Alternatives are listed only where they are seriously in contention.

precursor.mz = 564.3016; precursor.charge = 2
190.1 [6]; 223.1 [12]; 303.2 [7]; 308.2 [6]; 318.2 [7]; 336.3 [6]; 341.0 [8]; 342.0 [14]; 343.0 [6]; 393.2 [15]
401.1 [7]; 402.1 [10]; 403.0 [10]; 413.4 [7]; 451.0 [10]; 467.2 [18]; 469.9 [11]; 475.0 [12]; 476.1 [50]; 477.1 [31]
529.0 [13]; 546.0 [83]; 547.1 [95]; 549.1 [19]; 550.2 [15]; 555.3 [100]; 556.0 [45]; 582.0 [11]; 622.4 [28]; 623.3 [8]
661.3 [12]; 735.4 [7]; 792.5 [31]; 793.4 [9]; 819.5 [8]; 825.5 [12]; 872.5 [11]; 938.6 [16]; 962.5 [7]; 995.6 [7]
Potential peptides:
* RVPNPNFLGN (confident, 99%)
Modified residues: none
Molecular formula: C50H78N16O14
Calculated mass: 1126.5883 Da
Share of listed intensity explained: 27%
Bond coverage: 5 of 9
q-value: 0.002
Taxon: Saccharomyces cerevisiae
Observed mass: 1126.589 Da
Order not shown by the fragments: R1-V2, P3-N4, P5-F7
Peaks accounted for:
ion	m/z
precursor-H2O++	555.3
b4	467.2
b8	938.6
y6	661.3
b7	825.5
b8++	469.9
y8	872.5
b9	995.6
y3	303.2
b7++	413.4
b3-NH3	336.3
y2	190.1

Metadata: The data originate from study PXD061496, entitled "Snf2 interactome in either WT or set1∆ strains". The biological source of the sample is Saccharomyces cerevisiae. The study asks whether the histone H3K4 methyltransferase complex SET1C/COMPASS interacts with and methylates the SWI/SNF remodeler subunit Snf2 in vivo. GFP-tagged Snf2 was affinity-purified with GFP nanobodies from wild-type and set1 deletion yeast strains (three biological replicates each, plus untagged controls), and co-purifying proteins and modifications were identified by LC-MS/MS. The sample: material: Snf2-GFP affinity purification; extract: GFP nanobody pull-down, in-gel trypsin digest. Proteins were cut into peptides with trypsin. For these measurements the instrument was Orbitrap Fusion. MS2 resolution: low (0.5 m/z tolerance).